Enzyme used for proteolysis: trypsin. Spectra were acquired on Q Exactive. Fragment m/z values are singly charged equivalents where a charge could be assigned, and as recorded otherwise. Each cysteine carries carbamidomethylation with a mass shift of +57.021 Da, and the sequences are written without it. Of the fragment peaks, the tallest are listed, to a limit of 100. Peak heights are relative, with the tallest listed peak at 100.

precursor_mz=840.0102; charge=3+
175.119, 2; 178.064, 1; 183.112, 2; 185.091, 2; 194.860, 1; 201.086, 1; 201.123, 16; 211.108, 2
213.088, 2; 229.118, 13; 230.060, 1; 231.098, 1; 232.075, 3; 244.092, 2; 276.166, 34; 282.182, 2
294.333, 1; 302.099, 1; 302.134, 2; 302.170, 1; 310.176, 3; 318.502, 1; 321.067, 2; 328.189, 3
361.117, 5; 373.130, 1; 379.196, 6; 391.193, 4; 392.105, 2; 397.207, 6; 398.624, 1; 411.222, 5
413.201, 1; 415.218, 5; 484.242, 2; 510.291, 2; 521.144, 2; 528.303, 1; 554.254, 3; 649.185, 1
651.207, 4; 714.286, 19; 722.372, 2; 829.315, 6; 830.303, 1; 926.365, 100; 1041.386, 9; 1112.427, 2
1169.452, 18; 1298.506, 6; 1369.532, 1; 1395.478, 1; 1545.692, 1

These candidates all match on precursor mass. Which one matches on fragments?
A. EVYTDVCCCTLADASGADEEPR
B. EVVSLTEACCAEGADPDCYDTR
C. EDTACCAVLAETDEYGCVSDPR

The answer is B. Matches among the b and y ions: 2 for A, 16 for B and 3 for C.

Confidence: 99%
Peak identities:
* 175.12 = y1
* 185.09 = int(DP-CO)
* 201.09 = int(EA)
* 201.12 = a2
* 211.11 = b2-H2O
* 213.09 = int(DP)
* 229.12 = b2
* 231.10 = int(TE)
* 232.08 = int(AC)
* 244.09 = int(GAD)
* 276.17 = y2
* 302.13 = int(TEA)
* 302.17 = int(SLT)
* 310.18 = b3-H2O
* 321.07 = int(CC)
* 328.19 = b3
* 361.12 = int(EAC)
* 391.19 = y3
* 392.11 = int(ACC)
* 397.21 = b4-H2O
* 415.22 = b4
* 510.29 = b5-H2O
* 528.30 = b5
* 554.25 = y4
* 651.21 = int(PDCYD)
* 714.29 = y5
* 829.32 = y6
* 926.37 = y7
* 1041.39 = y8
* 1112.43 = y9
* 1169.45 = y10
* 1298.51 = y11
* 1369.53 = y12